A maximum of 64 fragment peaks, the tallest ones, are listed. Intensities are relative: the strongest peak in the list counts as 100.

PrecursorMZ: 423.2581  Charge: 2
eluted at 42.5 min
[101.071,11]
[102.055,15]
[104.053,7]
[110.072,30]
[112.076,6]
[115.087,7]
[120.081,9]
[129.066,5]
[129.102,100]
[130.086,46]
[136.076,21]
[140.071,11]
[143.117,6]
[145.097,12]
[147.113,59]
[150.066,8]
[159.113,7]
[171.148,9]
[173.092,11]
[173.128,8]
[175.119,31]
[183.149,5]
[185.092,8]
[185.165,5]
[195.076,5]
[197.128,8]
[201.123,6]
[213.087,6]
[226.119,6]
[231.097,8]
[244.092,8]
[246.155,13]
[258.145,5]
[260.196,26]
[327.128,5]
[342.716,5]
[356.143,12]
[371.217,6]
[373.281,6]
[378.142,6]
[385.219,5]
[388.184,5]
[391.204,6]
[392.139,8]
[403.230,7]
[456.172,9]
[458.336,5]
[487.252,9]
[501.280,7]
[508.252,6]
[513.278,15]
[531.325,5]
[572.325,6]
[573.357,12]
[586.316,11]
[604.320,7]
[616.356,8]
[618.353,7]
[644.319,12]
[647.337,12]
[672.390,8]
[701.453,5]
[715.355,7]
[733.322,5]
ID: KTNEILK
Confidence: 0.70
Other contenders: KELNTLK (confidence 0.15)
Another sequence also explains some of the peaks.
Annotated peaks (first sequence): 102.055 imm(E) | 129.102 y1-H2O | 130.086 y1-NH3 | 147.113 y1 | 260.196 y2 | 373.281 y3 | 586.316 b5 | 616.356 y5

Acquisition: Origin (species): Mus musculus. The proteins underwent trypsin digestion.